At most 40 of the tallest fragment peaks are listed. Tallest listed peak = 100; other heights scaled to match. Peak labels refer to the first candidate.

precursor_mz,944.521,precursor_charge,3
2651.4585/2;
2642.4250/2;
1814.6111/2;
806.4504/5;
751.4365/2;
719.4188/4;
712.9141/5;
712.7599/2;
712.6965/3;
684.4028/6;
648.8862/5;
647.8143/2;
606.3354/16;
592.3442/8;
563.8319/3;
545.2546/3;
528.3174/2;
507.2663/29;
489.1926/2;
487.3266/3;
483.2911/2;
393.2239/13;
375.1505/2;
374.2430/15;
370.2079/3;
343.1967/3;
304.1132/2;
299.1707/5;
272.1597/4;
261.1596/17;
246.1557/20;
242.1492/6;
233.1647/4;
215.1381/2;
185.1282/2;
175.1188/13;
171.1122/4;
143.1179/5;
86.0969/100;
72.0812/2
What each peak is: y1 +R = 175.1188 | y2 +A = 246.1557 | y3 +F = 393.2239 | y4 +N = 507.2663 | y5 +V = 606.3354 | y6 +L = 719.4188 | y7 +S = 806.4504 | b2 +IF = 261.1596 | b3 +L = 374.2430 | b4 +L = 487.3266 | a2 = 233.1647 | GL-CO internal = 143.1179 | GL internal = 171.1122 | LA internal = 185.1282 | IT internal = 215.1381 | LAG internal = 242.1492 | GIT internal = 272.1597 | GLAG internal = 299.1707 | TSD internal = 304.1132 | AGIT internal = 343.1967 | TSDA internal = 375.1505 | imm V = 72.0812 | imm L/I = 86.0969
Interpretation: IFLLNNNILAGLAGITSDANSLVNFAR
Chance of being right: 0.90
Calculated mass: 2830.5341 Da; Matched intensity: 84%; Backbone bonds with an ion: 10 of 26; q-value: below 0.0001; Source protein: Proteasome subunit alpha type (CNAG_05792, J9VRS2); Position in protein: 82-108; Precursor neutral mass: 2830.541 Da

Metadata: Material from Cryptococcus neoformans VNI was analysed. Sample conditions: strain: clinical isolate 2807 (VNI); material: cytoplasmic protein extract of yeast cells; medium: minimal medium. Proteins were subjected to digestion with trypsin. Instrument of acquisition: Q Exactive HF.